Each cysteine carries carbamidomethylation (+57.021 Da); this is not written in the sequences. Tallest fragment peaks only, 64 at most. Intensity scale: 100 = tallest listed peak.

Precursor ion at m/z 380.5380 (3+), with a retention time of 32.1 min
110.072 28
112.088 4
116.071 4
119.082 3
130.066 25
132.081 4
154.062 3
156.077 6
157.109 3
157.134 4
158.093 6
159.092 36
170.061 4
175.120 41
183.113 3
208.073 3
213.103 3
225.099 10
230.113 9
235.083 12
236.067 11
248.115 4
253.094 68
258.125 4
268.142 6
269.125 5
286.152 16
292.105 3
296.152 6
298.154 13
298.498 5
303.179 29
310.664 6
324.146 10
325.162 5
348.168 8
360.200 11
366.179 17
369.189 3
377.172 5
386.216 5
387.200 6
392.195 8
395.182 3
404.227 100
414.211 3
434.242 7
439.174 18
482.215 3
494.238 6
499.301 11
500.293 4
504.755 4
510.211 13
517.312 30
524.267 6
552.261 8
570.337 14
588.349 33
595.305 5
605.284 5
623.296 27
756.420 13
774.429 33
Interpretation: LDHWALTQR
Match probability: 0.99
Next best: none
Molecular formula: C51H78N16O14; Calculated monoisotopic mass: 1138.5883 Da; Mass error: +3.4 ppm; Share of listed intensity explained: 77%; Backbone bonds with an ion: 6 of 8; Species: Homo sapiens; Measured neutral mass: 1138.592 Da
Peak labels:
110.072 28 H immonium
112.088 4 R-NH3 immonium
116.071 4 unknown
119.082 3 unknown
130.066 25 unknown
132.081 4 unknown
154.062 3 unknown
156.077 6 unknown
157.109 3 y1-H2O
157.134 4 unknown
158.093 6 y1-NH3
159.092 36 W immonium
170.061 4 unknown
175.120 41 y1
183.113 3 unknown
208.073 3 unknown
213.103 3 unknown
225.099 10 int(DH-CO)
230.113 9 int(TQ)
235.083 12 unknown
236.067 11 unknown
248.115 4 unknown
253.094 68 int(DH)
258.125 4 int(WA)
268.142 6 unknown
269.125 5 unknown
286.152 16 y2-NH3
292.105 3 unknown
296.152 6 int(HW-CO)
298.154 13 unknown
298.498 5 unknown
303.179 29 y2
310.664 6 unknown
324.146 10 int(HW)
325.162 5 unknown
348.168 8 b3-H2O
360.200 11 unknown
366.179 17 b3
369.189 3 unknown
377.172 5 unknown
386.216 5 y3-H2O
387.200 6 y3-NH3
392.195 8 unknown
395.182 3 int(HWA)
404.227 100 y3
414.211 3 unknown
434.242 7 unknown
439.174 18 int(DHW)
482.215 3 unknown
494.238 6 unknown
499.301 11 y4-H2O
500.293 4 unknown
504.755 4 y8-H2O++
510.211 13 int(DHWA)
517.312 30 y4
524.267 6 a4
552.261 8 b4
570.337 14 y5-H2O
588.349 33 y5
595.305 5 a5
605.284 5 b5-H2O
623.296 27 b5
756.420 13 y6-H2O
774.429 33 y6

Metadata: Source organism: Homo sapiens. The fragmentation method was HCD.